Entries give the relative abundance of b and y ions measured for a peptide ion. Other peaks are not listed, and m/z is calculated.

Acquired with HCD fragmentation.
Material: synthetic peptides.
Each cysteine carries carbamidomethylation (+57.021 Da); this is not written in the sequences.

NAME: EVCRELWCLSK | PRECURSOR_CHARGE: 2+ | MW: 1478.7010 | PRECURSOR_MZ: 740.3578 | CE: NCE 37
147.113 48 <y1>, 229.118 5 <b2>, 234.145 100 <y2>, 337.650 1 <b5++>, 347.229 24 <y3>, 389.149 4 <b3>, 394.192 3 <b6++>, 487.232 7 <b7++>
507.260 30 <y4>, 545.250 15 <b4>, 567.247 13 <b8++>, 626.302 2 <y9++>, 674.293 28 <b5>, 675.836 4 <y10++>, 693.339 12 <y5>, 787.377 65 <b6>
806.423 4 <y6>, 935.466 3 <y7>, 973.456 67 <b7>, 1091.567 2 <y8>, 1133.487 46 <b8>, 1246.571 13 <b9>, 1251.597 7 <y9>, 1333.603 8 <b10>

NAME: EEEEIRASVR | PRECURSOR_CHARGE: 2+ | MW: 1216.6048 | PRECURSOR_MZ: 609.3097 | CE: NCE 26
175.119 49 <y1>, 259.092 7 <b2>, 351.224 59 <y6++>, 415.746 11 <y7++>, 432.257 10 <y4>, 480.267 100 <y8++>, 544.788 77 <y9++>, 1043.500 31 <b9>

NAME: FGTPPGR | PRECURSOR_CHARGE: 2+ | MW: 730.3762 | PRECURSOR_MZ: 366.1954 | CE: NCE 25
175.119 5 <y1>, 205.097 28 <b2>, 213.627 52 <y4++>, 232.140 2 <y2>, 264.150 9 <y5++>, 306.145 13 <b3>, 329.193 56 <y3>, 426.246 100 <y4>
527.294 15 <y5>, 584.315 32 <y6>